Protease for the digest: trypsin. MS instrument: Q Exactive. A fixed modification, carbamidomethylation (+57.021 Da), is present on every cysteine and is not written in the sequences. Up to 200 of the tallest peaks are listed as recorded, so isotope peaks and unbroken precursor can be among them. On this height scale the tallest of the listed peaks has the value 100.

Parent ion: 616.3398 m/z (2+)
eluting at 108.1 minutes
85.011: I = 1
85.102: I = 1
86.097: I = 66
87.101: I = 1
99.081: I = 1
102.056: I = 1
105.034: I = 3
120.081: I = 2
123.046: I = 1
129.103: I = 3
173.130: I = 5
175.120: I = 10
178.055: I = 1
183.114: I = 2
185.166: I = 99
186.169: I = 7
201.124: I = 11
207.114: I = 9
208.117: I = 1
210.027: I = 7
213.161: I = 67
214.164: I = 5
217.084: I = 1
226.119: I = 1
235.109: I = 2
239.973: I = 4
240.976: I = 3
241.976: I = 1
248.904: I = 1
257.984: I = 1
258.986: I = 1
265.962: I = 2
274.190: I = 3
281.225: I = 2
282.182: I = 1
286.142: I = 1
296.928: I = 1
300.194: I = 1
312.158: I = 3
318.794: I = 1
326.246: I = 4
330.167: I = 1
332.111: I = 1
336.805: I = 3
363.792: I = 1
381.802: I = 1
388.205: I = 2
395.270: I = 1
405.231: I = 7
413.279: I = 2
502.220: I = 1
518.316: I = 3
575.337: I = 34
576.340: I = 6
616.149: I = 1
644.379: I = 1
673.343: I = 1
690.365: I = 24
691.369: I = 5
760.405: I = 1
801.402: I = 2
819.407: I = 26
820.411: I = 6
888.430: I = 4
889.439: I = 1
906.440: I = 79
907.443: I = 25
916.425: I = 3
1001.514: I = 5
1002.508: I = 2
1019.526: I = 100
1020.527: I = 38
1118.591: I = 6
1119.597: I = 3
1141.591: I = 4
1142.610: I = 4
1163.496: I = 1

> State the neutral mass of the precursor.
Taking the proton mass 1.00728 off the m/z and then multiplying by 2 gives 1230.665 Da.

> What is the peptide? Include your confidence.
LVLSEDGLMVR [very high, 99%]

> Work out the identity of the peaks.
mz,ion
1019.526,y9
185.166,a2
906.440,y8
213.161,b2
86.097,Imm-L/I
1020.527,y9 13C
575.337,y5
819.407,y7
907.443,y8 13C
690.365,y6
201.124,int. LS
175.120,y1
186.169,a2 13C
405.231,y3
576.340,y5 13C
1118.591,y10
820.411,y7 13C
691.369,y6 13C
173.130,int. LS-CO
1001.514,y9-H2O
214.164,b2 13C
326.246,b3
888.430,y8-H2O
274.190,y2
1119.597,y10 13C
312.158,int. LSE-H2O
518.316,y4
801.402,y7-H2O
1002.508,y9-H2O 13C
183.114,int. LS-H2O
413.279,b4
388.205,y3-NH3
87.101,Imm-L/I 13C
889.439,y8-H2O 13C
102.056,Imm-E
395.270,b4-H2O
332.111,int. SED
673.343,y6-NH3
300.194,int. VLS
330.167,int. LSE
217.084,int. SE
282.182,int. VLS-H2O
286.142,int. DGL

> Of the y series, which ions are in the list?
y1, y2, y3, y4, y5, y6, y7, y8, y9 and y10.

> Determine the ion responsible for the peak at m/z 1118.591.
The signal at m/z 1118.591 is annotated y10: the last 10 residues (VLSEDGLMVR), charge 1+.